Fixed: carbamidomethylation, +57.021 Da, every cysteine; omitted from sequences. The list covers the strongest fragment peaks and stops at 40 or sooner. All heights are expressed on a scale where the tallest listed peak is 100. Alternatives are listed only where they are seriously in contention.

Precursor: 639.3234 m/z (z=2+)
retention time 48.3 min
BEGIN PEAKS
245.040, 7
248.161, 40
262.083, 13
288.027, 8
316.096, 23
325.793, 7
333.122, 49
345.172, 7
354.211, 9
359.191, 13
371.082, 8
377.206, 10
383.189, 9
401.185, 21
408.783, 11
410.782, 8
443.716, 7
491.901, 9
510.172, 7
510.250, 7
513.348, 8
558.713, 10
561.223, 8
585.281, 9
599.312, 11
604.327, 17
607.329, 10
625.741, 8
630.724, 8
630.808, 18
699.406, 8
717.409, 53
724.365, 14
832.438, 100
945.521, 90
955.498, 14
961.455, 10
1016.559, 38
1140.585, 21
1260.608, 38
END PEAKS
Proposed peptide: M(+15.99)NALDLNLETK (prob. 99%)
PTMs: oxidation on M1 | Chemical formula: C53H92N14O20S | Calculated mass: 1276.6333 Da | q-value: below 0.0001 | Protein: heme oxygenase (biliverdin-producing) (HMOX2, F1MTY9) | Residues whose order the peaks leave open: M1-N2, N7-L8, T10-K11
Annotated peaks: 248.16 -> y2 | 262.08 -> b2 | 316.10 -> b3-NH3 | 333.12 -> b3 | 359.19 -> y3-H2O | 377.21 -> y3 | 561.22 -> b5 | 604.33 -> y5 | 630.81 -> parent-NH3++ | 699.41 -> y6-H2O | 717.41 -> y6 | 724.37 -> b7-CH4SO | 832.44 -> y7 | 945.52 -> y8 | 1016.56 -> y9

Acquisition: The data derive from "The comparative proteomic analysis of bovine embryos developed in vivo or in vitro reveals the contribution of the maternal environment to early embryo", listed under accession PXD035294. Sampled organism(s): Bos taurus. Digestion: trypsin. MS used: timsTOF.